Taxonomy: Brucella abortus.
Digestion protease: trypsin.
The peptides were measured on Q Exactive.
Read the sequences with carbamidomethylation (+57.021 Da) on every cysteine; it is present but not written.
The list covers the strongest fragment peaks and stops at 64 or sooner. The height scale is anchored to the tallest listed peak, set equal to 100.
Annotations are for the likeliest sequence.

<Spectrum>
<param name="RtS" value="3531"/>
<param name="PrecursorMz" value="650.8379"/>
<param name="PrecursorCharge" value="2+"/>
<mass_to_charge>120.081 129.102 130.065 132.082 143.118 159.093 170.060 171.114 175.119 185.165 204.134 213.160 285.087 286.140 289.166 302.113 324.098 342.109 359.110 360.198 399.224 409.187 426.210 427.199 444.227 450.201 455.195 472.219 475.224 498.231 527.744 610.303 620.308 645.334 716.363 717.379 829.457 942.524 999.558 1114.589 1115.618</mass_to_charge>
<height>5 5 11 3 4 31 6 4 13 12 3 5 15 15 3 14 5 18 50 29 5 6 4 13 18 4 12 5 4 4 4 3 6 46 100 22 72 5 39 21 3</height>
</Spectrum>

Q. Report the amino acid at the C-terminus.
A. Arginine, symbol R.

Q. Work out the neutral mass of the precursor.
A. The calculation (m/z − 1.00728) × 2 returns 1299.661 Da.

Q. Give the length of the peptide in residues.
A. The peptide has 12 residues.

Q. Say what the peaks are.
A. 175.119 is y(1), 289.166 is y(2), 360.198 is y(3), 475.224 is y(4), 645.334 is y(6), 716.363 is y(7), 829.457 is y(8), 942.524 is y(9), 999.558 is y(10), 1114.589 is y(11), 302.113 is b(2), 472.219 is b(4), 444.227 is a(4), 143.118 is internal GL-CO, 171.114 is internal GL, 286.140 is internal DGL, 399.224 is internal DGLI, 159.093 is W immonium

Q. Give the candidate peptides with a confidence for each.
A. WDGLIAGLDANR, 99%